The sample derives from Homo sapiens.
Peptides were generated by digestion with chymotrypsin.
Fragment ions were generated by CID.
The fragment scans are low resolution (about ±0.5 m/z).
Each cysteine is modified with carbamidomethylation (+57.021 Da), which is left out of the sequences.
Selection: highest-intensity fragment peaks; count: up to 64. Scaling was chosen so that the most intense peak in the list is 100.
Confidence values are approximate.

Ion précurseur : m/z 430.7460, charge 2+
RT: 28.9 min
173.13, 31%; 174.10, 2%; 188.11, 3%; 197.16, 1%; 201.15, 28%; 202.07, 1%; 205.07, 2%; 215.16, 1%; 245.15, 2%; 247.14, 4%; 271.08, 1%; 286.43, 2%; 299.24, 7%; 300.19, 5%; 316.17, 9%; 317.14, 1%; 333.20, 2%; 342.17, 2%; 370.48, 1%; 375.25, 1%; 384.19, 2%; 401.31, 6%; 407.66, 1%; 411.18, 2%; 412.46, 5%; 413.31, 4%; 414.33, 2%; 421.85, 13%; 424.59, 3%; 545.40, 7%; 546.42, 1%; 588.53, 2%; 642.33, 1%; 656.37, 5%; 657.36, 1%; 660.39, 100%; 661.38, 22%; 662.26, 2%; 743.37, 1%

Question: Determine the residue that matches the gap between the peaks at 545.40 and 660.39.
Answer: The interval measures 114.99 and matches aspartate (D), residue mass 115.03.

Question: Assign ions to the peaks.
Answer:
545.40	y5
660.39	y6 +D
201.15	b2 +TV
316.17	b3 +D
411.18	b4-H2O
173.13	a2
401.31	a4
421.85	precursor-H2O^2+
546.42	y5 isotope
661.38	y6 isotope

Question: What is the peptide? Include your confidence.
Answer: TVDLGRTV
Confidence: 99%

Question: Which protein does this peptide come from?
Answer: Polymeric immunoglobulin receptor (PIGR, P01833), residues 141 to 148.

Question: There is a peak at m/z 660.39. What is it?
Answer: The signal at m/z 660.39 corresponds to y6, namely the last 6 residues (DLGRTV), charge 1+.

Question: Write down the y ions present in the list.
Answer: y5 and y6.